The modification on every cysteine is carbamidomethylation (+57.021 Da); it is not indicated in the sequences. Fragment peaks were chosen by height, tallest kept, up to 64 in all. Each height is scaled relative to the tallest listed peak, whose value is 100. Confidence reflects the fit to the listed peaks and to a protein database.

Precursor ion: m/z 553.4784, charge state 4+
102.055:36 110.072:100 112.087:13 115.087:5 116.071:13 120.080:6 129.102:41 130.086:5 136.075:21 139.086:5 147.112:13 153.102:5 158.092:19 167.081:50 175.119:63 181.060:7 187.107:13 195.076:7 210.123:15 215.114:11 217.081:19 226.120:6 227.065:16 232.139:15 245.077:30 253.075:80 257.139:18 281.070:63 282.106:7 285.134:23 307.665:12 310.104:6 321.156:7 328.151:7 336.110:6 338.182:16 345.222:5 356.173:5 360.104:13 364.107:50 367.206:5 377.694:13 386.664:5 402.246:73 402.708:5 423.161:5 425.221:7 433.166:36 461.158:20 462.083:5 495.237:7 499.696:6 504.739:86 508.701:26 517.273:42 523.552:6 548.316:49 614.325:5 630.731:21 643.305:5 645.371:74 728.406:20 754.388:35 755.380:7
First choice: HFKDEDEDEDVAS(ph)PDGLGR
Assignment confidence: confident, 99%
PTMs: phosphorylation on S13
Formula: C88H132N25O40P
Calculated mass: 2209.8801 Da
Precursor error: +2.0 ppm
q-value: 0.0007
Observed mass: 2209.884 Da
Order taken from the database: H1-F2, K3-D6, E7-D8, E9-D10, V11-S13
Matched peaks:
102.055 36 immonium E
110.072 100 immonium H
112.087 13 immonium R-NH3
115.087 5 none
116.071 13 none
120.080 6 immonium F
129.102 41 none
130.086 5 none
136.075 21 none
139.086 5 none
147.112 13 none
153.102 5 none
158.092 19 y1-NH3
167.081 50 none
175.119 63 y1
181.060 7 none
187.107 13 none
195.076 7 none
210.123 15 none
215.114 11 y2-NH3
217.081 19 none
226.120 6 none
227.065 16 none
232.139 15 y2
245.077 30 none
253.075 80 none
257.139 18 a2
281.070 63 none
282.106 7 none
285.134 23 b2
307.665 12 y6(2+)
310.104 6 none
321.156 7 none
328.151 7 none
336.110 6 none
338.182 16 none
345.222 5 y3
356.173 5 none
360.104 13 internal DED
364.107 50 none
367.206 5 none
377.694 13 y8-H3PO4(2+)
386.664 5 b6(2+)
402.246 73 y4
402.708 5 none
423.161 5 none
425.221 7 none
433.166 36 none
461.158 20 none
462.083 5 none
495.237 7 none
499.696 6 b8-H2O(2+)
504.739 86 none
508.701 26 b8(2+)
517.273 42 y5
523.552 6 none
548.316 49 none
614.325 5 y6
630.731 21 b10(2+)
643.305 5 none
645.371 74 none
728.406 20 none
754.388 35 y8-H3PO4
755.380 7 none

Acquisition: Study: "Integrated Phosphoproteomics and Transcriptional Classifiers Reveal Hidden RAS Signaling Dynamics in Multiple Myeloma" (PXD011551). Derived from Homo sapiens. Experimental condition: health: multiple myeloma; strain: MM.1S; extract: phosphopeptide enrichment (Fe3+-IMAC). Enzymatic digestion was performed using trypsin. Instrument: Q Exactive Plus, HCD.